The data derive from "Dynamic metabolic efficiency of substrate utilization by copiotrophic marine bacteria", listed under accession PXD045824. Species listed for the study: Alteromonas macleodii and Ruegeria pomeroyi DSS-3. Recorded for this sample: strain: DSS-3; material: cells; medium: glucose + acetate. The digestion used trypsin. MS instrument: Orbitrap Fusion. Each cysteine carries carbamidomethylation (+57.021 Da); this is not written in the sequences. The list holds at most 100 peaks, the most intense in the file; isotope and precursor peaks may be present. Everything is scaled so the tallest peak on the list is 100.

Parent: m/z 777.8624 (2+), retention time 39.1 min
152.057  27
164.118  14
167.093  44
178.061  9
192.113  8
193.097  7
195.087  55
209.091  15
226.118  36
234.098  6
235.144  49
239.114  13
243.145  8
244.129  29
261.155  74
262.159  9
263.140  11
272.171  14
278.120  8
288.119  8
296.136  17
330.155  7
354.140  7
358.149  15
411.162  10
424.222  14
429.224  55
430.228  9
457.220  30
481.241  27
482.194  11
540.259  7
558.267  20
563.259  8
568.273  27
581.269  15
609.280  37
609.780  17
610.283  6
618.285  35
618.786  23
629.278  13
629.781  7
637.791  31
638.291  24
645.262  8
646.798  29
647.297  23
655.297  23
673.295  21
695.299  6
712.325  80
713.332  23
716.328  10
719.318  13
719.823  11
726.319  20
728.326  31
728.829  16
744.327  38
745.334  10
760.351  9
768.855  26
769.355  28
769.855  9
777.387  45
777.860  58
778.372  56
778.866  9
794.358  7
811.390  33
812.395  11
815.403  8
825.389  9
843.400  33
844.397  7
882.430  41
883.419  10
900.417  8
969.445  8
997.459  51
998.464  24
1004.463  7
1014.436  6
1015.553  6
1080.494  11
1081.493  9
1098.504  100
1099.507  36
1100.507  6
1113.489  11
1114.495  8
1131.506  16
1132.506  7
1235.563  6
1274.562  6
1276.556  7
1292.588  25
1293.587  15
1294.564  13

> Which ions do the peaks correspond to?
261.16 (y(2)); 424.22 (y(3)); 481.24 (y(4)); 568.27 (y(5)); 655.30 (y(6)); 712.33 (y(7)); 811.39 (y(8)); 882.43 (y(9)); 997.46 (y(10)); 1098.50 (y(11)); 1235.56 (y(12)); 618.29 (y(12)^2); 1292.59 (y(13)); 646.80 (y(13)^2); 728.33 (y(14)^2); 263.14 (b(2)); 457.22 (b(4)); 558.27 (b(5)); 673.30 (b(6)); 744.33 (b(7)); 843.40 (b(8)); 900.42 (b(9)); 1131.51 (b(12)); 1294.56 (b(13)); 243.15 (y(2)-H2O); 244.13 (y(2)-NH3); 695.30 (y(7)-NH3); 794.36 (y(8)-NH3); 1080.49 (y(11)-H2O); 609.28 (y(12)-H2O^2); 1274.56 (y(13)-H2O); 637.79 (y(13)-H2O^2); 719.32 (y(14)-H2O^2); 540.26 (b(5)-H2O); 726.32 (b(7)-H2O); 825.39 (b(8)-H2O); 969.45 (b(10)-H2O); 1113.49 (b(12)-H2O); 1276.56 (b(13)-H2O); 235.14 (a(2)); 429.22 (a(4)); 815.40 (a(8)); 768.86 (precursor-H2O^2); 769.36 (precursor-NH3^2); 777.86 (precursor^2); 167.09 (internal GH-CO); 195.09 (internal GH); 239.11 (internal HT); 288.12 (internal TDA); 296.14 (internal GHT); 354.14 (internal HTD); 358.15 (internal YGH); 411.16 (internal GHTD); 262.16 (y(2) iso1); 430.23 (a(4) iso1); 609.78 (y(12)-H2O^2 iso1); 610.28 (y(12)-H2O^2 iso2); 618.79 (y(12)^2 iso1); 638.29 (y(13)-H2O^2 iso1); 647.30 (y(13)^2 iso1); 713.33 (y(7) iso1); 719.82 (y(14)-H2O^2 iso1); 728.83 (y(14)^2 iso1); 745.33 (b(7) iso1); 769.86 (precursor-NH3^2 iso1); 812.40 (y(8) iso1); 844.40 (b(8) iso1); 998.46 (y(10) iso1); 1081.49 (y(11)-H2O iso1); 1099.51 (y(11) iso1); 1100.51 (y(11) iso2); 1114.50 (b(12)-H2O iso1); 1132.51 (b(12) iso1); 1293.59 (y(13) iso1)

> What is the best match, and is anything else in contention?
VYGHTDAVGSSGYNK [0.99]

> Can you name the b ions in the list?
b2, b4, b5, b6, b7, b8, b9, b12 and b13.

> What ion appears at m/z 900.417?
For m/z 900.417, the assignment is b(9): the first 9 residues (VYGHTDAVG), charge 1+.

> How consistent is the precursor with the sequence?
Theoretical m/z 777.8628; mass error -0.5 ppm.